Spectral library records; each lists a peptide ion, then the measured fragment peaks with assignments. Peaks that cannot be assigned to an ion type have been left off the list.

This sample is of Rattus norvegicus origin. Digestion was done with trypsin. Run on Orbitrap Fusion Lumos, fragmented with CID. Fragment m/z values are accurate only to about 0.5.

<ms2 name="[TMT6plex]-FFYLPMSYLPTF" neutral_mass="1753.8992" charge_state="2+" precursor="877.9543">
<mz>346.22 364.19 477.20 687.37 800.45 868.91 955.41 1028.53 1097.56 1115.56 1278.60 1378.66 1391.72 1392.78</mz>
<intensity>3 31 5 2 13 7 12 3 1 3 12 2 100 7</intensity>
<label>"y3-H2O" "y3" "y4" "b3" "b4" "p-H2O^2+" "y8" "b6" "b7-H2O" "b7" "b8" "y11" "b9" "b9 M+1"</label>
</ms2>
Match probability: 0.99

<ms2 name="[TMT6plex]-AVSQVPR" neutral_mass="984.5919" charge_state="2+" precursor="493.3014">
<mz>175.18 301.23 400.18 484.35 586.28 615.29 685.34 714.34</mz>
<intensity>10 24 17 100 28 46 36 79</intensity>
<label>"y1" "b1" "b2" "p-H2O^2+" "y5" "b4" "y6" "b5"</label>
</ms2>
Match probability: 0.99

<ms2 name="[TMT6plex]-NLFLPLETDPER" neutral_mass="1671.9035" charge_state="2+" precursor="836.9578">
<mz>344.19 401.24 402.19 457.27 604.34 617.27 717.51 956.45 1056.69 1069.57 1216.67 1272.73</mz>
<intensity>15 100 31 12 32 9 47 28 13 14 9 68</intensity>
<label>"b1" "y3" "y3 M+1" "b2" "b3" "y5" "b4" "y8" "b7" "y9" "y10" "b9"</label>
</ms2>
Match probability: 0.99